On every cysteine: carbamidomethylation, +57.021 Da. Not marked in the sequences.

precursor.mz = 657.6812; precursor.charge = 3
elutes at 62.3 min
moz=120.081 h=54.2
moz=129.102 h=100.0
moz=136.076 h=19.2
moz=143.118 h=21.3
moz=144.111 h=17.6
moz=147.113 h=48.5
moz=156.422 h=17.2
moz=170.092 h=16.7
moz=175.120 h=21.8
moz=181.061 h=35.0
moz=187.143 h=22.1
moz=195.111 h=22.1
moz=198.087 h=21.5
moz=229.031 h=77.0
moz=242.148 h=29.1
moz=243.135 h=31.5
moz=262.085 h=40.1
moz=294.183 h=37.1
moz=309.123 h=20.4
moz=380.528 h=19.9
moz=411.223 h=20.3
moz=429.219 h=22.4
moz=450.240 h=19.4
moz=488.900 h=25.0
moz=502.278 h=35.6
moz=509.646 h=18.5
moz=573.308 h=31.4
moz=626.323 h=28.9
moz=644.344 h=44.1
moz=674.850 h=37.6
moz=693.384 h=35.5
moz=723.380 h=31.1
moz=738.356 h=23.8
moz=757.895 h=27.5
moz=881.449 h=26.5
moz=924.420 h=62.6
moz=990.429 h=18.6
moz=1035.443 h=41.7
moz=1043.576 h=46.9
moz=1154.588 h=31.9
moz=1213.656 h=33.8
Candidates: {"LESVPPPPPSPSAAAAGAAGAR": "90%"}
Precursor error: -0.2 ppm
Bond coverage: 9 of 21
Protein: Arf-GAP with GTPase, ANK repeat and PH domain-containing protein 2 (AGAP2, Q99490)
Protein positions: 24-45
Measured neutral mass: 1970.022 Da
Order not fixed by the main ion series: L1-E2, S3-P5, P9-A14, G17-A21
Explained peaks:
y1	175.120
y6	502.278
y7	573.308
y8	644.344
y14	1154.588
y15^2+	626.323
y16^2+	674.850
y17^2+	723.380
b2	243.135
b4-H2O	411.223
int. VPP	294.183

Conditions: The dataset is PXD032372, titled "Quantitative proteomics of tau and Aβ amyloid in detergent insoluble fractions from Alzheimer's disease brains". organism=Homo sapiens. Conditions of this sample: material: frontal cortex; clinical group: Alzheimer's disease. The proteins had been digested by trypsin. Run on Orbitrap Eclipse, fragmented with HCD.